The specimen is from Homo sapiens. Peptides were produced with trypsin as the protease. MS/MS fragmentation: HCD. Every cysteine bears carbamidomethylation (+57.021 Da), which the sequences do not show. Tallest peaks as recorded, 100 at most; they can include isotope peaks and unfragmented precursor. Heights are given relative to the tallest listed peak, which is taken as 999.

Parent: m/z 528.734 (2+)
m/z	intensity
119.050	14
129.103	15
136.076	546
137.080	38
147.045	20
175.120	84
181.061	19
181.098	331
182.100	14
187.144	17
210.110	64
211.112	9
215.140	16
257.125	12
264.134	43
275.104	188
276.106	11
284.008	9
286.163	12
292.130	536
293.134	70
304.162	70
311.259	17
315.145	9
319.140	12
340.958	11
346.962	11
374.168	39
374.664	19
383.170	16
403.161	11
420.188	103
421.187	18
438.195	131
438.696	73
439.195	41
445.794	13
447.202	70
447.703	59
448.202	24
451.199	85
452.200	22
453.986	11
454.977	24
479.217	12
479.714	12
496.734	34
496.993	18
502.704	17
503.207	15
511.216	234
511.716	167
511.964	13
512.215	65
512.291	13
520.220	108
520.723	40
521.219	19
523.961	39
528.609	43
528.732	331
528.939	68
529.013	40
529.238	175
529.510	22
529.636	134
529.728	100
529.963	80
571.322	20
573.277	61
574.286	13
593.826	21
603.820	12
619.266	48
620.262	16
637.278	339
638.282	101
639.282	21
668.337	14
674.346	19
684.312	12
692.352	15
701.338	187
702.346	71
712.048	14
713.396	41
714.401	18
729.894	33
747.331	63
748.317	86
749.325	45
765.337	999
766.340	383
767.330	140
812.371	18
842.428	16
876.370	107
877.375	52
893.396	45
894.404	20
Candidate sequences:
- YQQWM[+15.9949]ER: 0.99
Chemical formula: C46H65N13O14S; Backbone bonds with an ion: 6 of 6; From protein: Zinc phosphodiesterase ELAC protein 2 (ELAC2, Q9BQ52); Position in protein: 354-360; Measured neutral mass: 1055.453 Da; Order not shown by the fragments: none
Fragment matches:
  136.076 imm. Y
  137.080 imm. Y 13C
  175.120 y1
  257.125 int(QQ)
  264.134 a2
  275.104 b2-NH3
  276.106 b2-NH3 13C
  292.130 b2
  293.134 b2 13C
  304.162 y2
  315.145 int(QW)
  319.140 y4(2+)
  374.168 y5-H2O(2+)
  383.170 y5(2+)
  403.161 b3-NH3
  420.188 b3
  438.195 y6-H2O(2+)
  438.696 y6-H2O(2+) 13C
  439.195 y6-H2O(2+) 13C2
  447.202 y6(2+)
  447.703 y6(2+) 13C
  448.202 y6(2+) 13C2
  451.199 y3
  452.200 y3 13C
  496.734 prec-CH4SO(2+)
  520.220 prec-NH3(2+)
  520.723 prec-NH3(2+) 13C
  528.732 prec(2+)
  529.238 prec(2+) 13C
  573.277 y4-CH4SO
  574.286 y4-CH4SO 13C
  619.266 y4-H2O
  637.278 y4
  638.282 y4 13C
  639.282 y4 13C2
  701.338 y5-CH4SO
  702.346 y5-CH4SO 13C
  747.331 y5-H2O
  748.317 y5-NH3
  749.325 y5-NH3 13C
  765.337 y5
  766.340 y5 13C
  876.370 y6-NH3
  877.375 y6-NH3 13C
  893.396 y6
  894.404 y6 13C